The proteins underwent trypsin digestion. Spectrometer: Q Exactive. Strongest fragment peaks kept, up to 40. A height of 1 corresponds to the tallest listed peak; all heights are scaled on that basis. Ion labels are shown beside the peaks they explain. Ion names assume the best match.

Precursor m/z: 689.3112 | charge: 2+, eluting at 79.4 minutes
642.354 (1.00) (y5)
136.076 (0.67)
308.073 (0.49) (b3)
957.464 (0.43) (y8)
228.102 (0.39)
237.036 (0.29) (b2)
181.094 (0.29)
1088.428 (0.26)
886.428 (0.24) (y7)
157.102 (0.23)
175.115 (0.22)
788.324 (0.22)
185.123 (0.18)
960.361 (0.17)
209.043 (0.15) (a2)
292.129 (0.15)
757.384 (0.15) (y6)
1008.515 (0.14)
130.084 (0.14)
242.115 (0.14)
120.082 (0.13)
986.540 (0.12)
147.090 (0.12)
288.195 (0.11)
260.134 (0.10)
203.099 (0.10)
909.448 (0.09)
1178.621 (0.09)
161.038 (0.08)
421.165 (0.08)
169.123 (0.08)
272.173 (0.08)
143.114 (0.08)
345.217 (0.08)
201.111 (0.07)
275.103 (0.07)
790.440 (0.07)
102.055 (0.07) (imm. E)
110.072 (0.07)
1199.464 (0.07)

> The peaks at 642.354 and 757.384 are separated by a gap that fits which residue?
The interval measures 115.030 and matches aspartate (D), residue mass 115.027.

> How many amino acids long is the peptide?
The peptide has 12 residues.

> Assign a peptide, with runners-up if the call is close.
SC(+45.99)ALAEDPQELR (0.99)

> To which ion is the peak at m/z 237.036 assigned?
That peak, m/z 237.036, is b2: the first 2 residues (SC), charge 1+.